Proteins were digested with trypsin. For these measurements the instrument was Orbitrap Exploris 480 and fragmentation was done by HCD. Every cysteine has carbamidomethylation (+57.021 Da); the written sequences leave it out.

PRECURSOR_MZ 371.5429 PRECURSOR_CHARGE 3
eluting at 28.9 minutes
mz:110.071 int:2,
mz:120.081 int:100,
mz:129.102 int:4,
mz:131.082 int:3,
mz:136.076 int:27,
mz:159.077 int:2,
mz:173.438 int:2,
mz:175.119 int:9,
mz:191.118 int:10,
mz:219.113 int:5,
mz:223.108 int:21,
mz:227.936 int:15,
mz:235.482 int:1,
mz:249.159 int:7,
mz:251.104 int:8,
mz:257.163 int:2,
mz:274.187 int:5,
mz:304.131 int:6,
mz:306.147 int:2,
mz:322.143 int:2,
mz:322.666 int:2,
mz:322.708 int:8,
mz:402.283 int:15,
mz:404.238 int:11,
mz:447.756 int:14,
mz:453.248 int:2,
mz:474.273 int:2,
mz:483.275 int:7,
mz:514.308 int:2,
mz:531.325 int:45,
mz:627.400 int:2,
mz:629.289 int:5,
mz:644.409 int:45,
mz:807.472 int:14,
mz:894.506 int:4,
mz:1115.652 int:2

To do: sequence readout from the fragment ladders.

In neutral form, the 3+ precursor at m/z 371.5429 has a mass of 1111.607 Da.

y ladder, read from the C-terminal end, beginning with water plus a proton (19.018):
y1 175.119: +156.101 = R
y2 274.187: +99.068 = V
y3 402.283: +128.096 = K
y4 531.325: +129.042 = E
y5 644.409: +113.084 = L/I
y6 807.472: +163.063 = Y
y7 894.506: +87.034 = S
How far from the last y ion to MH+? 218.11 = a gap that could be A + F

b ions, from the N-terminus, starting at a proton (1.007):
b2 219.113: +218.106 = a gap that could be A + F
b3 306.147: +87.034 = S

Combined: (218.106 Da)SYLEKVR. These steps give only the mass of each gap. L is written for L/I.

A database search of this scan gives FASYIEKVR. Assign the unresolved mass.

218.106: FA, 218.106 by calculation
The whole peptide comes to 1111.603 Da, against 1111.607 measured.

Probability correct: 0.99
Fragment matches:
  120.08 imm F
  131.08 internal AS-CO
  136.08 imm Y
  159.08 internal AS
  175.12 y1
  191.12 a2
  219.11 b2
  223.11 internal SY-CO
  251.10 internal SY
  257.16 y2-NH3
  274.19 y2
  304.13 internal ASY-H2O
  306.15 b3
  322.14 internal ASY
  322.71 y5(2+)
  402.28 y3
  404.24 y6(2+)
  447.76 y7(2+)
  474.27 y8-H2O(2+)
  483.28 y8(2+)
  531.33 y4
  644.41 y5
  807.47 y6
  894.51 y7